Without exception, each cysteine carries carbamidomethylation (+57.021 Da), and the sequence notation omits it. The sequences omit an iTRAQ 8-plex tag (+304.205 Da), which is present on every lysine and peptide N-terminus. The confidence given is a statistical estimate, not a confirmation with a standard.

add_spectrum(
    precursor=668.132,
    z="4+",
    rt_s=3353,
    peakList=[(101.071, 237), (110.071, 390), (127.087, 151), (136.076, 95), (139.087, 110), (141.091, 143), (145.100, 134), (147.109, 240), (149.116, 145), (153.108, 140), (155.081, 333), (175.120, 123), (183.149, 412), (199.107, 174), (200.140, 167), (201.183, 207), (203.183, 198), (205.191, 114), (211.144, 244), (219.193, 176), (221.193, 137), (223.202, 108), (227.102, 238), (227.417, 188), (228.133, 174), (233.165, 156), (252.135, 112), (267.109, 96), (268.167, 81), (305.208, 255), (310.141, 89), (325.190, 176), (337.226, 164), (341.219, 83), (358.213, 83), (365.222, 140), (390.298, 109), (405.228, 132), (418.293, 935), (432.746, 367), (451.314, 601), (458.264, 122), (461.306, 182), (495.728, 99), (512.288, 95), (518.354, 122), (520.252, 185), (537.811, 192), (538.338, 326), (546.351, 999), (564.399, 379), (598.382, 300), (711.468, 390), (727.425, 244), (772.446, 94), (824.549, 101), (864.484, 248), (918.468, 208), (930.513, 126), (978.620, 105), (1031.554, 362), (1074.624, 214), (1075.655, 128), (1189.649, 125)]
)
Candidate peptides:
1. LQPETGPLNLIDPIHEFK (confidence 99%)
Modified residues: only the fixed ones
Elemental formula: C109[13C]14H197N29[15N]2O34
Calculated monoisotopic mass: 2668.5050 Da
Matched intensity: 41%
Precursor neutral mass: 2668.499 Da
Labelled peaks:
y1	451.314
y2	598.382
y3	727.425
y4	864.484
y4(2+)	432.746
y6	1074.624
y6(2+)	537.811
y7	1189.649
b1	418.293
b2	546.351
b4	772.446
b6	930.513
a1	390.298
a2	518.354
internal LNL	341.219
immonium Q	101.071
immonium H	110.071
cleaved tag	305.208

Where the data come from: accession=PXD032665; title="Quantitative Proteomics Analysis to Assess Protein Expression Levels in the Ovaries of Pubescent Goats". The sample was taken from Capra hircus. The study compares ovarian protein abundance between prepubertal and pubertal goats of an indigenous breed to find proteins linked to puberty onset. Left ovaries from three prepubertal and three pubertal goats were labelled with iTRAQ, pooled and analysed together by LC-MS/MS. Experimental condition: strain: Anhui white goat; material: ovary; itraq mix: prepubertal and pubertal ovaries. The sample was digested using trypsin. MS instrument: Q Exactive HF.